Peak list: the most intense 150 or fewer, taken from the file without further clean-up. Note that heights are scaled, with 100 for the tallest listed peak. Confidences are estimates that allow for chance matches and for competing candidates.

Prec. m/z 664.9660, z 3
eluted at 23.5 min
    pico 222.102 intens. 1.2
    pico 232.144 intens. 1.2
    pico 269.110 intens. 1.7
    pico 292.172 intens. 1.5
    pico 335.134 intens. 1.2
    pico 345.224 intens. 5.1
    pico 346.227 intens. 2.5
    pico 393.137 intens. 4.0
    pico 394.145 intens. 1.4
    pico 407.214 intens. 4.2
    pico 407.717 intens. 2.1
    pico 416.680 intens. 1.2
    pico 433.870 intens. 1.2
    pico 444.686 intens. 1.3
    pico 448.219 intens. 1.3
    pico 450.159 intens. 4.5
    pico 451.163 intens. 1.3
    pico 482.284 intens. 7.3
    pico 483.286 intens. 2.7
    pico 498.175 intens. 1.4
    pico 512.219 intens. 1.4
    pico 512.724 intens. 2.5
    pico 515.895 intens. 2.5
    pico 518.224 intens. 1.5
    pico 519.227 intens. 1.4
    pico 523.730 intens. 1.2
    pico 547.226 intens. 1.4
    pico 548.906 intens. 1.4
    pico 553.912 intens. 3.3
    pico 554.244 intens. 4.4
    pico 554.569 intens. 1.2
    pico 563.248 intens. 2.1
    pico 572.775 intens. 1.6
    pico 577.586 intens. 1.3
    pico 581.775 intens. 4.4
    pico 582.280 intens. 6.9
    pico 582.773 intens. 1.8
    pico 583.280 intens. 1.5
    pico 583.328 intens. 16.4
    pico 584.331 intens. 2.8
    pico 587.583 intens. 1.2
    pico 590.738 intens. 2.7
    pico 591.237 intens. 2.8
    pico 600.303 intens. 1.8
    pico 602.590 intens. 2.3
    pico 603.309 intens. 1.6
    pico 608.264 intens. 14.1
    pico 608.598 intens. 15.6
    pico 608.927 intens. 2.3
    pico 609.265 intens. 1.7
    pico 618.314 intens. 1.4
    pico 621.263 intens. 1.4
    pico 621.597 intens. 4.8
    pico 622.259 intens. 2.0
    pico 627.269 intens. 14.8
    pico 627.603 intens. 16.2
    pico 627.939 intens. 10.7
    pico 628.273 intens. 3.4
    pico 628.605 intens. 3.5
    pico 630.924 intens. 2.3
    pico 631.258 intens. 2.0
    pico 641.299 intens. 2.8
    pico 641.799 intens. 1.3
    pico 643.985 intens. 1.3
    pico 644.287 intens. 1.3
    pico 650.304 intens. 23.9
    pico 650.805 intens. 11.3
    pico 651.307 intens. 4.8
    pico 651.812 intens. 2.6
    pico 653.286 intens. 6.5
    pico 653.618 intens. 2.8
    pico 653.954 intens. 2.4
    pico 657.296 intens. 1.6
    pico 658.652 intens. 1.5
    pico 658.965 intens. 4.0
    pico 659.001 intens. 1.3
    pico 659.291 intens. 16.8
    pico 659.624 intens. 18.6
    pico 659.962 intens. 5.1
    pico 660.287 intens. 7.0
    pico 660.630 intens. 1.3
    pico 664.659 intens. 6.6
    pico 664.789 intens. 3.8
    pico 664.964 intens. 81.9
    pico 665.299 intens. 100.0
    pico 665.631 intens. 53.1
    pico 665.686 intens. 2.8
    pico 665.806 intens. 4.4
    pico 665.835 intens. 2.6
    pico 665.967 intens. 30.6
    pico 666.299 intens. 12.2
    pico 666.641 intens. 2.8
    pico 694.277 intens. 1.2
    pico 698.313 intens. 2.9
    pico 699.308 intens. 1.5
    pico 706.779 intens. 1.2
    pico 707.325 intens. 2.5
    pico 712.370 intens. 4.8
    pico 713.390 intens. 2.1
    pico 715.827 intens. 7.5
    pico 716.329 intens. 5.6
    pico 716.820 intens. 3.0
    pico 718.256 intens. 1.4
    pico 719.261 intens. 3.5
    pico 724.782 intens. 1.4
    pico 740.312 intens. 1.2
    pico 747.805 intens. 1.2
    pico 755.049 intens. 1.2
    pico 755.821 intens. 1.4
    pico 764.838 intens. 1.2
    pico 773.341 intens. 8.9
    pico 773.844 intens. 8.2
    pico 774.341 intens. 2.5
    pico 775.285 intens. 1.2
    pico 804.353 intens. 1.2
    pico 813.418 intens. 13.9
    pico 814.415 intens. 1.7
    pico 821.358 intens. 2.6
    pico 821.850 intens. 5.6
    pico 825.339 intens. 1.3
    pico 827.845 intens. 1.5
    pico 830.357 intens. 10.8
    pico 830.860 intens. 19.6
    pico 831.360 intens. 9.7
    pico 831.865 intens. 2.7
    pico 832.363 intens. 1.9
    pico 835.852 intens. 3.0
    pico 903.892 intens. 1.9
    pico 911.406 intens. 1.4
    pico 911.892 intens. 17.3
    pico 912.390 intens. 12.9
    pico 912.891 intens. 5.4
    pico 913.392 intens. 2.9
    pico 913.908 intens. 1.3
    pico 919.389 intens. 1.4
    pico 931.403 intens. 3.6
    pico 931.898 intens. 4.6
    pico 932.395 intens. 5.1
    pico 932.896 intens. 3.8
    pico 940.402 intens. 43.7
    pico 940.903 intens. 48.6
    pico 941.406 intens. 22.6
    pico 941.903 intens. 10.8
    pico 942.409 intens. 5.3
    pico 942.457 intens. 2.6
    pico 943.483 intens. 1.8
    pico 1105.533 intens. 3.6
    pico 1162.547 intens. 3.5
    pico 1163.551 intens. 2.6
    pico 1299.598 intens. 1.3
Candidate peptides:
* LGYNDMHGYETETHIGR (almost certain, 99%)
PTMs: none
Molecular formula: C85H125N25O29S
Error: -1.7 ppm
Share of listed intensity explained: 80%
Backbone bonds with an ion: 15 of 16
Measured neutral mass: 1991.876 Da
Residues the ladder does not order: G16-R17
Fragment annotation: 232.144 y2 +GR; 345.224 y3 +I; 482.284 y4 +H; 583.328 y5 +T; 292.172 y5²⁺; 712.370 y6 +E; 813.418 y7 +T; 407.214 y7²⁺; 942.457 y8 +E; 1105.533 y9 +Y; 1162.547 y10 +G; 581.775 y10²⁺; 1299.598 y11 +H; 650.304 y11²⁺; 715.827 y12²⁺ +M; 773.341 y13²⁺ +D; 830.357 y14²⁺ +N; 553.912 y14³⁺; 911.892 y15²⁺ +Y; 608.264 y15³⁺; 940.402 y16²⁺ +G; 627.269 y16³⁺; 448.219 b4; 563.248 b5 +D; 694.277 b6 +M; 444.686 b8²⁺ +HG; 590.738 b10²⁺ +YE; 572.775 y10-H2O²⁺; 641.299 y11-H2O²⁺; 764.838 y13-NH3²⁺; 821.358 y14-H2O²⁺; 821.850 y14-NH3²⁺; 931.403 y16-H2O²⁺; 931.898 y16-NH3²⁺; 747.805 b13-NH3²⁺; 658.965 parent-H2O³⁺; 659.291 parent-NH3³⁺; 664.964 parent³⁺; 335.134 int(GYN); 393.137 int(YND); 450.159 int(GYND); 498.175 int(NDMH); 346.227 y3 M+1; 407.717 y7²⁺ M+1; 451.163 int(GYND) M+1; 483.286 y4 M+1; 554.244 y14³⁺ M+1; 584.331 y5 M+1; 591.237 b10²⁺ M+1; 608.598 y15³⁺ M+1; 627.603 y16³⁺ M+1; 627.939 y16³⁺ M+2; 628.273 y16³⁺ M+3; 641.799 y11-H2O²⁺ M+1; 650.805 y11²⁺ M+1; 651.307 y11²⁺ M+2; 651.812 y11²⁺ M+3; 659.624 parent-NH3³⁺ M+1; 659.962 parent-NH3³⁺ M+2; 665.299 parent³⁺ M+1; 665.631 parent³⁺ M+2; 716.329 y12²⁺ M+1; 773.844 y13²⁺ M+1; 774.341 y13²⁺ M+2; 814.415 y7 M+1; 830.860 y14²⁺ M+1; 831.360 y14²⁺ M+2; 831.865 y14²⁺ M+3; 912.390 y15²⁺ M+1; 912.891 y15²⁺ M+2; 913.392 y15²⁺ M+3; 932.395 y16-NH3²⁺ M+1; 932.896 y16-NH3²⁺ M+2; 940.903 y16²⁺ M+1; 941.406 y16²⁺ M+2; 941.903 y16²⁺ M+3; 1163.551 y10 M+1

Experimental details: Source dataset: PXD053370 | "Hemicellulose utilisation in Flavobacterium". Sample from Flavobacterium sp. F52. Protease: trypsin. Mass spectrometer: Orbitrap Fusion.